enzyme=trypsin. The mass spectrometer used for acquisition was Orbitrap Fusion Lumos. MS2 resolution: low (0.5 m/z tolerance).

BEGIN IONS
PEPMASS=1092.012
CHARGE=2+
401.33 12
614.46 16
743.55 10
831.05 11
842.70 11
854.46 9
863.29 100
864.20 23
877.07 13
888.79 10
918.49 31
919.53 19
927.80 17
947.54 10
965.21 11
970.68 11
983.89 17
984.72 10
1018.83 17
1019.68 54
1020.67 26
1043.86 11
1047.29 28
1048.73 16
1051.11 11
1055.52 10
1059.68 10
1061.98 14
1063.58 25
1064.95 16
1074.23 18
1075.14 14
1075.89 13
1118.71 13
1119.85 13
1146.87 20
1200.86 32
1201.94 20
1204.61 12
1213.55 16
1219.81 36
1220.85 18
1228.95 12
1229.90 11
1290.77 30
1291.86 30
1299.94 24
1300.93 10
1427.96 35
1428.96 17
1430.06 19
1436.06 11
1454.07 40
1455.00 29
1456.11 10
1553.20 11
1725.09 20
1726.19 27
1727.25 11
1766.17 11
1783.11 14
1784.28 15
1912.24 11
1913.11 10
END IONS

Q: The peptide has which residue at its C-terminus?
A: It is arginine (R).

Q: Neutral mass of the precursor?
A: The expression (m/z − 1.00728) × 2 evaluates to 2182.009 Da.

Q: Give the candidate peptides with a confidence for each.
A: ESIEPAEGAVDDQVENVEPR (0.99)

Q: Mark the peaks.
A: y3 401.33; y5 614.46; y6 743.55; y7 842.70; y16^2 863.29; y17^2 927.80; y8 970.68; b10 983.89; b10 isotope 984.72; y10 1200.86; y10 isotope 1201.94; y11 1299.94; y11 isotope 1300.93; y13 1427.96; y13 isotope 1428.96; y16 1725.09; y16 isotope 1726.19; b17 1783.11; b17 isotope 1784.28; b18 1912.24; b18 isotope 1913.11